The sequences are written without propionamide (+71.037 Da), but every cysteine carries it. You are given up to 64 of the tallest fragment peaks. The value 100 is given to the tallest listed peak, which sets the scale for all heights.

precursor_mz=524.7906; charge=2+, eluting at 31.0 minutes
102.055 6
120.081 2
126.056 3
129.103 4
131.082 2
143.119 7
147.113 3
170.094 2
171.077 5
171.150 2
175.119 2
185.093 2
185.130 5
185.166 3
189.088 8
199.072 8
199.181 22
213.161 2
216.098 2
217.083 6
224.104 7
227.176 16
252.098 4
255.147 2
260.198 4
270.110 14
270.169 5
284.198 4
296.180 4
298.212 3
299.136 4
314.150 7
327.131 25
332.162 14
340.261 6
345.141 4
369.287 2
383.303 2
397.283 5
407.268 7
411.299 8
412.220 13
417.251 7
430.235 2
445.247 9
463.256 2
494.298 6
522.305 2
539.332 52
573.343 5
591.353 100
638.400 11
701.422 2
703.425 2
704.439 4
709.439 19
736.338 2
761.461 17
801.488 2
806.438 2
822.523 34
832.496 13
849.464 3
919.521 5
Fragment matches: y1 (147.113), y2 (260.198), y3 (407.268), y4 (494.298), y5 (591.353), y5^2 (296.180), y6 (704.439), y7 (761.461), y8 (832.496), y9 (919.521), b2 (217.083), b4 (345.141), y1-H2O (129.103), y5-H2O (573.343), b2-H2O (199.072), b3-H2O (270.110), b4-H2O (327.131), a1 (102.055), a2 (189.088), PS internal (185.093), SAG internal (216.098), PSF-H2O internal (314.150), PSF internal (332.162), IPSF internal (445.247), Imm-F (120.081)
Best match: ESAGIPSFLK
Assignment confidence: 0.99
Modified residues: none | Chemical formula: C48H77N11O15 | Theoretical neutral mass: 1047.5601 Da | Intensity explained: 50%

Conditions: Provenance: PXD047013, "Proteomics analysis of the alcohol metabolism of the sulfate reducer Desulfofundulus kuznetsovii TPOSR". The analysed material came from Desulfofundulus sp. TPOSR. Sample conditions: strain: TPOSR (DSM 110707); genome: GCF_011393055.1; material: cells; treatment: lactate (20 mM) as electron donor; time: mid-exponential phase. The proteins underwent trypsin digestion. How were the spectra acquired? On Orbitrap Exploris 480, using HCD.